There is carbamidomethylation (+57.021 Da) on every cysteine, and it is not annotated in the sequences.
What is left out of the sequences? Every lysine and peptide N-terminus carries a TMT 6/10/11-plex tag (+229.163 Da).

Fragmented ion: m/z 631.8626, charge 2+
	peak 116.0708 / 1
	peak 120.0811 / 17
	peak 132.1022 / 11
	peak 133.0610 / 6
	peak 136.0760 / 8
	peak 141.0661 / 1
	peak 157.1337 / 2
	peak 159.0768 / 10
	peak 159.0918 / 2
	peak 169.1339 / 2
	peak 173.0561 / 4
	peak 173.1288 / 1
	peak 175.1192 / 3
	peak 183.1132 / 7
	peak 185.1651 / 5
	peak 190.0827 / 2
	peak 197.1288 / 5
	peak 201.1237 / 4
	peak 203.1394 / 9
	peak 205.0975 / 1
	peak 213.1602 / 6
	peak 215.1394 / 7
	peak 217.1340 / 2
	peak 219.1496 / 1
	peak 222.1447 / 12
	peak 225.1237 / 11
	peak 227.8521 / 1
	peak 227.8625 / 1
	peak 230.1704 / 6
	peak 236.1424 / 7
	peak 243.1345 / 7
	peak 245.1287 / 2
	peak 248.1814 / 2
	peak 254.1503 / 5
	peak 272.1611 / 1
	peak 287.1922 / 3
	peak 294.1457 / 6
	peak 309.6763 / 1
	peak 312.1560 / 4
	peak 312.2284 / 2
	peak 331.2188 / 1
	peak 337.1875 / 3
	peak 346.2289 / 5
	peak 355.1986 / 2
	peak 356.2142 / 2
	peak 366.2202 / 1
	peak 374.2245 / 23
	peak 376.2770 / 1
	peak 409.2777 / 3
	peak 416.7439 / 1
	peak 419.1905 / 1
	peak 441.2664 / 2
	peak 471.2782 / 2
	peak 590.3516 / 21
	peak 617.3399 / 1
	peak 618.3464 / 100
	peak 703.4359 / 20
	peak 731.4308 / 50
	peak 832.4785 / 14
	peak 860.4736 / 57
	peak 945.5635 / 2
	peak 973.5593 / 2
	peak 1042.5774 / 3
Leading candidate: GSPFLELSAL
Probability correct: 99%
Also possible: n/a
Elemental formula: C56[13C]4H96N11[15N]O17; Precursor mass error: -1.1 ppm; Matched intensity: 79%; Backbone bonds with an ion: 9 of 9; Protein: Probable methylcrotonoyl-CoA carboxylase beta chain, mitochondrial (Mccc2, Q9V9A7); Position in protein: 93-102; Cleavage: one end was not made by the enzyme; Stretches of unproven order: none
Labelled peaks:
* 618.3464 = b4
* 860.4736 = b6
* 731.4308 = b5
* 374.2245 = b2
* 590.3516 = a4
* 703.4359 = a5
* 120.0811 = imm(F)
* 832.4785 = a6
* 225.1237 = internal-LE-18
* 132.1022 = y1
* 159.0768 = internal-SA
* 203.1394 = y2
* 243.1345 = internal-LE
* 215.1394 = internal-LE-28
* 183.1132 = internal-LS-18
* 230.1704 = whole tag
* 346.2289 = a2
* 201.1237 = internal-LS
* 287.1922 = b1
* 1042.5774 = b8-18
* 973.5593 = b7
* 245.1287 = internal-PF
* 217.1340 = internal-PF-28
* 471.2782 = b3
* 356.2142 = b2-18
* 945.5635 = a7
* 173.1288 = internal-LS-28
* 272.1611 = y3-18
* 141.0661 = internal-SA-18

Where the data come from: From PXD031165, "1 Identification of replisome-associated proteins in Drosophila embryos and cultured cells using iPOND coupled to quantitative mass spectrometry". The sample material stems from Drosophila melanogaster. Sample details: extract: iPOND streptavidin pull-down of EdU-labelled nascent chromatin; multiplexed conditions: EdU pulse and thymidine chase replicates. The sample was digested using trypsin. Fragmentation mode: HCD.